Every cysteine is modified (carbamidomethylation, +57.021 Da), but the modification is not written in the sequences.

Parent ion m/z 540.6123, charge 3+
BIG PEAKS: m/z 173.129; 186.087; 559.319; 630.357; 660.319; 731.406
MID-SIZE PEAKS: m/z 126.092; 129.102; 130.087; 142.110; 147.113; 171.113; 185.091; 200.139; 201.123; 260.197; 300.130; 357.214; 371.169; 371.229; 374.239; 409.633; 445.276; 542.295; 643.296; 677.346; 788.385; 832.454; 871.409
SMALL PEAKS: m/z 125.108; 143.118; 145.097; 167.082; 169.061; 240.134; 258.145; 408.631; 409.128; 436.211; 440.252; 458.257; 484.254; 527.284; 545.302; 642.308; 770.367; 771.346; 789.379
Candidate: (ac)-KSISSDQTTANANIK
Estimated probability: 0.90
Mods: acetylation on the N-terminus; Formula: C66H114N20O27; Monoisotopic mass: 1618.8162 Da; Precursor mass error: -0.7 ppm; Share of listed intensity explained: 82%; Bonds covered: 13 of 14; Neutral mass: 1618.815 Da
Explained peaks:
| m/z | ion |
|---|---|
| 147.113 | y1 |
| 260.197 | y2 |
| 374.239 | y3 |
| 445.276 | y4 |
| 559.319 | y5 |
| 630.357 | y6 |
| 731.406 | y7 |
| 832.454 | y8 |
| 171.113 | b1 |
| 258.145 | b2 |
| 371.229 | b3 |
| 458.257 | b4 |
| 660.319 | b6 |
| 788.385 | b7 |
| 129.102 | y1-H2O |
| 130.087 | y1-NH3 |
| 357.214 | y3-NH3 |
| 542.295 | y5-NH3 |
| 240.134 | b2-H2O |
| 440.252 | b4-H2O |
| 527.284 | b5-H2O |
| 642.308 | b6-H2O |
| 643.296 | b6-NH3 |
| 770.367 | b7-H2O |
| 771.346 | b7-NH3 |
| 871.409 | b8-H2O |
| 436.211 | b8-H2O^2 |
| 143.118 | a1 |
| 173.129 | internal-SI-CO |
| 186.087 | internal-AN |
| 201.123 | internal-SI |
| 300.130 | internal-NAN |
| 371.169 | internal-ANAN |

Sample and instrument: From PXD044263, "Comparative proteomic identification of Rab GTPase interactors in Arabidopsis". The sample material stems from Arabidopsis thaliana. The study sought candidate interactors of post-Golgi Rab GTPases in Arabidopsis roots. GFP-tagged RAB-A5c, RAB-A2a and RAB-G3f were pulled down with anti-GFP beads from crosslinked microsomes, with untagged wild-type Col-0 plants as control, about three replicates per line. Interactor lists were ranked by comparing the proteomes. Recorded for this sample: strain: Col-0; material: roots; treatment: naphthyl acetic acid; dose: 5 µM; time: 3 days after treatment (17 days growth); medium: 0.3x Murashige and Skoog, 1% sucrose, liquid; extract: anti-GFP co-immunoprecipitation of crosslinked microsomes. Proteolytic enzyme: trypsin. Recorded on Q Exactive.